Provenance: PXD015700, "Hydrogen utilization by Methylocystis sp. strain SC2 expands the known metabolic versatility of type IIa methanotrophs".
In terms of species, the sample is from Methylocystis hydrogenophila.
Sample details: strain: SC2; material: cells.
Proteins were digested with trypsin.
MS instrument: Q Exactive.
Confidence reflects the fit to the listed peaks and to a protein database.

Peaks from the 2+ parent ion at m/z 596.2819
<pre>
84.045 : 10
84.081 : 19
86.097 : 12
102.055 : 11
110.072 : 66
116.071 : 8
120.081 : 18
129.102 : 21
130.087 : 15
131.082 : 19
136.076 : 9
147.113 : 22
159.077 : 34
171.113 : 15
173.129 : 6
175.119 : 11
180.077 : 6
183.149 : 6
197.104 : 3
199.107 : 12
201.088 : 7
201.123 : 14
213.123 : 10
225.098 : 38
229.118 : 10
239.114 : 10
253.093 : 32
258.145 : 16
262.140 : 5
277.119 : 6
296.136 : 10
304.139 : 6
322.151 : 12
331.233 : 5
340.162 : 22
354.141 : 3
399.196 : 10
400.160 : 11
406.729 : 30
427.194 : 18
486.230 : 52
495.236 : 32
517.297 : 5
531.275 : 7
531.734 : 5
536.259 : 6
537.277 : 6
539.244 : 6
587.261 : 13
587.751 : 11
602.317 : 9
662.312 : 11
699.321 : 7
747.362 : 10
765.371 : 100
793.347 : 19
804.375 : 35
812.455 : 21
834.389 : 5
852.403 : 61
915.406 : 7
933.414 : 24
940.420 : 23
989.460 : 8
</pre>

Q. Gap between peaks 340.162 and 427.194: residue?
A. The gap amounts to 87.032; the matching residue is serine (S) at residue mass 87.032.

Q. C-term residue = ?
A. Arginine (R)

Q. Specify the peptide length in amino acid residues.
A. 11 residues long.

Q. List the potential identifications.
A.
  TTHSPMFGASR (very high, 99%)

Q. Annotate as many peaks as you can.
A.
y7	765.371
immonium H	110.072
y8	852.403
y9-18(2+)	486.230
y9(2+)	495.236
b3	340.162
immonium F	120.081
b4	427.194
b3-18	322.151
y1	175.119
y7-18	747.362
a4	399.196
y9	989.460
y5	537.277
y8-18	834.389
Likely co-fragmented peptide: SAVEGDDADAIK, charge 2, m/z 595.78; its peaks: y1 147.113, b2 159.077, b3 258.145, y3 331.233, y5 517.297, y8 804.375, y9 933.414